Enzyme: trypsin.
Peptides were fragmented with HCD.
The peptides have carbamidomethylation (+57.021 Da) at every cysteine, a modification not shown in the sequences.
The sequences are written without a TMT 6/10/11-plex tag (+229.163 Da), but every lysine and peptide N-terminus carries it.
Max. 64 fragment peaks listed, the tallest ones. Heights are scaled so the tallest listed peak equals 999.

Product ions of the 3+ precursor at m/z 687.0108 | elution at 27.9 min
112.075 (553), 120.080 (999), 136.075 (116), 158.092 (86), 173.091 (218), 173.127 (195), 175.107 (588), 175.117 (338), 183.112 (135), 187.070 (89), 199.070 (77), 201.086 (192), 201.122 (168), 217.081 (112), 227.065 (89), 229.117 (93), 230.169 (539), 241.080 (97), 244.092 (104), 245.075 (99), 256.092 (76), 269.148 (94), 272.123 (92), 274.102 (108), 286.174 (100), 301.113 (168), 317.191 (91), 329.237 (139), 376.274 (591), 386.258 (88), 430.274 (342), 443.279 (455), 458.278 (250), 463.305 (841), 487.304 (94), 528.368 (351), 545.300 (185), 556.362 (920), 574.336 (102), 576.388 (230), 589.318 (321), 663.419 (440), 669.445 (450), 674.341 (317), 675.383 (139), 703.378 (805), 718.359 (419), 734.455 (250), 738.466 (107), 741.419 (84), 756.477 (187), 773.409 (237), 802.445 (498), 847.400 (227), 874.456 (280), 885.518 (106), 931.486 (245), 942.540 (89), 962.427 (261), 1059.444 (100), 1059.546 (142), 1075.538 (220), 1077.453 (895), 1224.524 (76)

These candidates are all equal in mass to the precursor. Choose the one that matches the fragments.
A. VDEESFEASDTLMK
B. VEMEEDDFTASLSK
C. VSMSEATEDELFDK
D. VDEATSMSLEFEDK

B, peptide VEMEEDDFTASLSK.

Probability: 99%
Marked peaks:
376.274	y1
463.305	y2
576.388	y3
663.419	y4
734.455	y5
329.237	b1
458.278	b2
589.318	b3
718.359	b4
847.400	b5
962.427	b6
1077.453	b7
1224.524	b8
1059.444	b7-H2O
120.080	Imm-F
230.169	whole tag